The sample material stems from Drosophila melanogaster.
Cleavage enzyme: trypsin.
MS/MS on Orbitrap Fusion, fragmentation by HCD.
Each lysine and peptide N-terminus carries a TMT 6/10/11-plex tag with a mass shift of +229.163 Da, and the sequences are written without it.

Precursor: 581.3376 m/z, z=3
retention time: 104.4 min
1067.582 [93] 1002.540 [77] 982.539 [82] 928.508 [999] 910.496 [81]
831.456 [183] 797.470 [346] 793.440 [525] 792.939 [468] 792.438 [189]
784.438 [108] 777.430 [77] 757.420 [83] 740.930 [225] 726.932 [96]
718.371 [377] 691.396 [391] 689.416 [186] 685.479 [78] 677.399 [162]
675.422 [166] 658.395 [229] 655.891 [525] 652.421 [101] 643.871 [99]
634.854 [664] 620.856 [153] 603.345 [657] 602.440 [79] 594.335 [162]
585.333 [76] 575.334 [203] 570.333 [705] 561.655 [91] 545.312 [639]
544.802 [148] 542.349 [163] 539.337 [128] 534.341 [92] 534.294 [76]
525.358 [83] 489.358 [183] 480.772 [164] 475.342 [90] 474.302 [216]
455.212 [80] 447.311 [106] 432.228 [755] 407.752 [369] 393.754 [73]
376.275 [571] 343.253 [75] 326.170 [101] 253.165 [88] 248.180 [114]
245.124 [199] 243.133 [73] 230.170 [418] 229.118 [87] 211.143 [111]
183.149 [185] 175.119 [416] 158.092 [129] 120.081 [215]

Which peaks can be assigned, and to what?
y8 928.508, b2 432.228, b8 2+ 570.333, b9 2+ 634.854, y5 603.345, b3 545.312, y11 2+ 655.891, whole tag 230.170, y1 175.119, b10 2+ 691.396, y6 718.371, b5 2+ 407.752, b5-NH3 797.470, b4 658.395, b11 2+ 740.930, y4 474.302, p-H2O 3+ 575.334, y2-NH3 245.124, int(PL-CO) 183.149, y7 831.456, y1-NH3 158.092, int(PL) 211.143, int(PLD) 326.170, y9-NH3 1067.582, int(DL) 229.118, y8-H2O 910.496, int(PLDE) 455.212, y5-H2O 585.333, y9-NH3 2+ 534.294, int(EL) 243.133

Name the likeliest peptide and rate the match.
SDLLRPLDELVSR
Certainty: 99%